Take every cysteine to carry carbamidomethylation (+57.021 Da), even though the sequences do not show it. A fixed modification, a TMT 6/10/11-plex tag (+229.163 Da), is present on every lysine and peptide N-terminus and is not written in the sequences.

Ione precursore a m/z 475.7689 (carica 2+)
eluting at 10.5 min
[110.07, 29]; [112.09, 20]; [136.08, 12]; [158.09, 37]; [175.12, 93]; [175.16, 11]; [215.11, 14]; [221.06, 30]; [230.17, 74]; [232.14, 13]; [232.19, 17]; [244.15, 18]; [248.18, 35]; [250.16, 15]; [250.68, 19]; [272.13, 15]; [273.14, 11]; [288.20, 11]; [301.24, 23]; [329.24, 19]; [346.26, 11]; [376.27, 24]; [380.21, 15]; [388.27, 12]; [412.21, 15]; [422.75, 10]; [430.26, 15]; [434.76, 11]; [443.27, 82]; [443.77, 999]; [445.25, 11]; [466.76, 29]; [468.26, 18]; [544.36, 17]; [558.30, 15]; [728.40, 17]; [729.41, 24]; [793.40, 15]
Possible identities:
1. VSM[Oxidation]VGGR - highly likely
PTMs: oxidation on M3 | Chemical formula: C36[13C]4H72N11[15N]O12S | Theoretical neutral mass: 949.5218 Da | Explained intensity: 74% | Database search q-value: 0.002 | Source protein: Elongation factor G (fusA, A0A6P1ZMF2) | Location: 319-325 | Protein's organism: Oceanidesulfovibrio marinus | Measured neutral mass: 949.523 Da
Peak labels:
112.09: immonium R-NH3
158.09: y1-NH3
175.12: y1
215.11: y2-NH3
230.17: intact tag
232.14: y2
272.13: y3-NH3
301.24: a1
329.24: b1
388.27: a2
443.77: precursor-CH4SO²⁺
466.76: precursor-H2O²⁺
558.30: y6-CH4SO

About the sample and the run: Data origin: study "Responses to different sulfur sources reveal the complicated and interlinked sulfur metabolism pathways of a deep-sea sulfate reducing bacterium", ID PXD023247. Sampled organism(s): Oceanidesulfovibrio marinus. Recorded for this sample: run type: fraction series; strain: CS1; material: cells. Digest: trypsin. Setup: Q Exactive Plus, HCD.